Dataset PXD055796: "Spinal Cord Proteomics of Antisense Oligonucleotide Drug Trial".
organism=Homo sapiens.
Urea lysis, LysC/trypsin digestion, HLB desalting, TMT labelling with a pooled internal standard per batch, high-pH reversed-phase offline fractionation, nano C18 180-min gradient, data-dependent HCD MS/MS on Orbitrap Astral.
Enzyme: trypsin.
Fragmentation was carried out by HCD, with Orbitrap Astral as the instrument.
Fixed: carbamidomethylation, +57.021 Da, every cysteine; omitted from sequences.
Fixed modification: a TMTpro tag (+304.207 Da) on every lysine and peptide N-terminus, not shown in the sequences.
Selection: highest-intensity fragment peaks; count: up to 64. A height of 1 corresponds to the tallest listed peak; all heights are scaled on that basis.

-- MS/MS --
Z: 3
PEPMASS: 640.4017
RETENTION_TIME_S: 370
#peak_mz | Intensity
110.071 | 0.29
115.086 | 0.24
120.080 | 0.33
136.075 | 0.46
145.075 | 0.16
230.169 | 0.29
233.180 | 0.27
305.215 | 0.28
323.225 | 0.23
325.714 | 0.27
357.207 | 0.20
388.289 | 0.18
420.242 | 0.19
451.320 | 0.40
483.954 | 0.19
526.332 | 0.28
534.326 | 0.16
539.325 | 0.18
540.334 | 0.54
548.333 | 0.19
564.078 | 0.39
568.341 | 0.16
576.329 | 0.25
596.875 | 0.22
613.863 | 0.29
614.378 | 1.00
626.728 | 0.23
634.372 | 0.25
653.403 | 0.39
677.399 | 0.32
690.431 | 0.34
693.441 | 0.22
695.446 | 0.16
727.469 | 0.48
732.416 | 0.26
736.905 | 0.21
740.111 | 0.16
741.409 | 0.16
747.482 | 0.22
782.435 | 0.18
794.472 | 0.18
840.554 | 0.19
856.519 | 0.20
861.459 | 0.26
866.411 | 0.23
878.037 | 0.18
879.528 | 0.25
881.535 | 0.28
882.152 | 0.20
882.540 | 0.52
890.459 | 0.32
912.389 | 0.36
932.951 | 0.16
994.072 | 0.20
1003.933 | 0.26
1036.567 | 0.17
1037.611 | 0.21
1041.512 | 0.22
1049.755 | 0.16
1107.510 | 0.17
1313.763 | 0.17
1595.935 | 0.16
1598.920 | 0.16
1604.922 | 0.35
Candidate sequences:
* GGKPMIIYK [0.95]
Modified residues: only the fixed ones
Formula: C71[13C]21H154N14[15N]6O20S
Intensity explained: 24%
Bonds covered: 4 of 8
Protein: Gelsolin (GSN, P06396)
Organism: Homo sapiens
Assigned peaks: 136.08 Y immonium; 305.22 whole tag; 451.32 y1; 540.33 b5^2; 596.88 b6^2; 614.38 y2; 653.40 b7^2; 727.47 y3; 840.55 y4